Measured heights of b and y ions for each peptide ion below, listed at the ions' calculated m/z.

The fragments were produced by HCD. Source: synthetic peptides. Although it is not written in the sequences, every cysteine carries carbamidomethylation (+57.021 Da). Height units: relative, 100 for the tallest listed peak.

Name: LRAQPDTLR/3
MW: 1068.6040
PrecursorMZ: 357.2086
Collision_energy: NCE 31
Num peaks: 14
171.118 5 b3^2+
175.119 82 y1
235.148 5 b4^2+
270.192 34 b2
288.203 24 y2
301.169 27 y5^2+
341.230 30 b3
389.251 100 y3
400.717 3 y7^2+
469.288 86 b4
478.767 11 y8^2+
504.278 70 y4
566.341 3 b5
601.330 52 y5

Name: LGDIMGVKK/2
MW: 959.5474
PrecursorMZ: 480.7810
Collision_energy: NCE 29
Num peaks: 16
147.113 12 y1
171.113 22 b2
275.208 19 y2
286.140 50 b3
338.215 4 y6^2+
374.276 3 y3
395.728 10 y7^2+
399.224 5 b4
424.239 26 y8^2+
431.298 27 y4
530.264 1 b5
562.338 52 y5
675.422 28 y6
686.354 3 b7
790.449 41 y7
847.471 100 y8

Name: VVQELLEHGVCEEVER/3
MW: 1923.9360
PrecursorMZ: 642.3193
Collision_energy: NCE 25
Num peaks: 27
175.119 3 y1
199.144 40 b2
304.162 1 y2
327.203 14 b3
403.230 3 y3
411.177 4 y6^2+
456.245 7 b4
503.272 3 b9^2+
532.273 3 y4
552.806 2 b10^2+
557.751 8 y9^2+
569.329 5 b5
622.272 7 y10^2+
661.315 5 y5
678.814 17 y11^2+
682.413 2 b6
735.356 20 y12^2+
799.878 45 y13^2+
821.346 10 y6
863.907 100 y14^2+
913.441 16 y15^2+
948.515 1 b8
977.436 7 y8
1005.536 6 b9
1104.605 14 b10
1114.495 4 y9
1243.537 2 y10

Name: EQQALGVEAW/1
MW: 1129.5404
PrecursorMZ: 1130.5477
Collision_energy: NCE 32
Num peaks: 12
205.097 26 y1
258.108 51 b2
276.134 17 y2
386.167 74 b3
405.177 11 y3
457.204 100 b4
570.288 51 b5
627.310 54 b6
674.351 14 y6
726.378 40 b7
855.421 23 b8
926.458 17 b9

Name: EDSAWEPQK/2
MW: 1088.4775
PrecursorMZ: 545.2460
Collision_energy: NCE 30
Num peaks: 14
147.113 14 y1
245.077 13 b2
275.171 5 y2
332.109 4 b3
344.177 5 y5^2+
372.224 100 y3
379.695 2 y6^2+
403.146 2 b4
501.267 29 y4
589.225 2 b5
687.346 53 y5
758.383 16 y6
845.415 28 y7
960.442 8 y8

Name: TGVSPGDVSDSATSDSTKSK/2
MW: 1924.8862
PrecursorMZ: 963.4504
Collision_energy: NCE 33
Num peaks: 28
159.076 8 b2
234.145 7 y2
258.145 18 b3
345.177 16 b4
362.240 4 y3
463.287 3 y4
499.251 1 b6
550.320 12 y5
614.278 5 b7
656.815 1 y13^2+
665.346 6 y6
713.346 4 b8
714.328 3 y14^2+
742.839 4 y15^2+
752.378 9 y7
791.366 100 y16^2+
834.882 46 y17^2+
853.426 11 y8
915.405 1 b10
924.463 9 y9
1011.495 21 y10
1126.522 11 y11
1213.554 35 y12
1312.623 13 y13
1427.650 3 y14
1484.671 5 y15
1581.724 18 y16
1668.756 3 y17

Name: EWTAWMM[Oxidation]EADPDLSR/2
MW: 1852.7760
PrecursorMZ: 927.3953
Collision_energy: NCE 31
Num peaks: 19
175.119 11 y1
262.151 9 y2
316.129 13 b2
375.235 15 y3
417.177 10 b3
488.214 12 b4
587.315 100 y5
590.752 3 y10^2+
674.293 9 b5
683.792 7 y11^2+
702.342 18 y6
773.379 20 y7
805.334 7 b6
902.421 24 y8
952.369 3 b7
1049.457 38 y9
1180.497 54 y10
1366.577 34 y11
1538.661 8 y13

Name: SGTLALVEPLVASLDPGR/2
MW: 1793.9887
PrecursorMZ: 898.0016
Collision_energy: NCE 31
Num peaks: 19
175.119 3 y1
246.108 10 b3
329.193 100 y3
359.193 6 b4
430.230 22 b5
444.220 3 y4
543.314 15 b6
557.304 1 y5
642.382 6 b7
644.336 6 y6
715.373 9 y7
771.425 3 b8
814.442 3 y8
927.526 2 y9
1024.579 67 y10
1153.621 45 y11
1252.690 37 y12
1365.774 20 y13
1436.811 9 y14

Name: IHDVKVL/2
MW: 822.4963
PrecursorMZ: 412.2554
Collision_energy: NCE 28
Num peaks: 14
132.102 20 y1
231.170 11 y2
251.150 38 b2
297.174 2 b5^2+
346.708 20 b6^2+
355.713 100 y6^2+
359.265 5 y3
366.177 13 b3
458.334 6 y4
465.246 17 b4
573.361 28 y5
593.341 15 b5
692.409 8 b6
710.420 12 y6

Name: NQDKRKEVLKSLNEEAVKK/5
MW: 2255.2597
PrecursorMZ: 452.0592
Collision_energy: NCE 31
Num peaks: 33
147.113 100 y1
187.642 8 y3^2+
223.160 29 y4^2+
243.109 17 b2
275.208 55 y2
287.682 5 y5^2+
321.670 2 b5^2+
339.857 6 y9^3+
352.203 6 y6^2+
358.136 14 b3
374.276 38 y3
385.717 5 b6^2+
409.224 29 y7^2+
413.910 6 b10^3+
420.250 12 y11^3+
442.921 6 b11^3+
445.313 82 y4
450.238 3 b7^2+
465.766 17 y8^2+
480.616 3 b12^3+
496.287 3 y13^3+
509.282 35 y9^2+
518.630 8 b13^3+
561.644 14 b14^3+
573.330 15 y10^2+
574.356 34 y5
604.659 11 b15^3+
620.362 17 b10^2+
629.872 6 y11^2+
663.878 8 b11^2+
703.398 18 y6
817.441 15 y7
1017.557 3 y9

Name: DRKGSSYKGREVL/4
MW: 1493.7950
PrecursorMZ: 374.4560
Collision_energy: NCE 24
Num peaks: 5
132.102 30 y1
422.218 40 b11^3+
455.241 100 b12^3+
476.267 10 y8^2+
573.336 20 y5

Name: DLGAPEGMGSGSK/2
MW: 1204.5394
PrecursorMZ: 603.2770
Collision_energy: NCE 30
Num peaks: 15
147.113 1 y1
229.118 28 b2
286.140 78 b3
291.166 1 y3
357.177 15 b4
378.198 2 y4
425.192 47 y9^2+
435.220 7 y5
460.711 3 y10^2+
566.260 2 y6
623.282 15 y7
752.324 6 y8
849.377 100 y9
920.414 4 y10
977.436 22 y11

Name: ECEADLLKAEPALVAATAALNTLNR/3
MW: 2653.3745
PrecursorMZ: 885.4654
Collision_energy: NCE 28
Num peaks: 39
175.119 9 y1
289.162 18 y2
290.081 9 b2
402.246 9 y3
419.123 5 b3
487.275 2 y9^2+
490.160 3 b4
503.294 13 y4
580.269 2 b10^2+
605.187 6 b5
617.337 57 y5
628.795 3 b11^2+
664.314 26 b12^2+
718.271 9 b6
720.856 52 b13^2+
730.421 55 y6
770.390 40 b14^2+
801.458 100 y7
805.908 26 b15^2+
831.355 16 b7
841.427 13 b16^2+
872.495 63 y8
891.951 8 b17^2+
912.521 2 y18^2+
927.469 2 b18^2+
959.450 2 b8
962.988 3 b19^2+
973.543 63 y9
1030.487 6 b9
1044.580 48 y10
1115.617 45 y11
1159.530 23 b10
1183.617 2 b23^2+
1214.685 10 y12
1327.620 11 b12
1440.704 16 b13
1539.772 5 b14
1610.809 3 b15
1681.847 2 b16

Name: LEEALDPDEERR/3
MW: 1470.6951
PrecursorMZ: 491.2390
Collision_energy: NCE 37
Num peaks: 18
166.114 2 y2^2+
175.119 9 y1
230.635 2 y3^2+
243.134 9 b2
295.156 16 y4^2+
331.220 5 y2
352.670 2 y5^2+
372.177 1 b3
401.196 100 y6^2+
458.710 3 y7^2+
460.263 2 y3
515.252 2 y8^2+
550.770 5 y9^2+
589.305 3 y4
615.291 5 y10^2+
679.813 2 y11^2+
704.332 1 y5
801.385 5 y6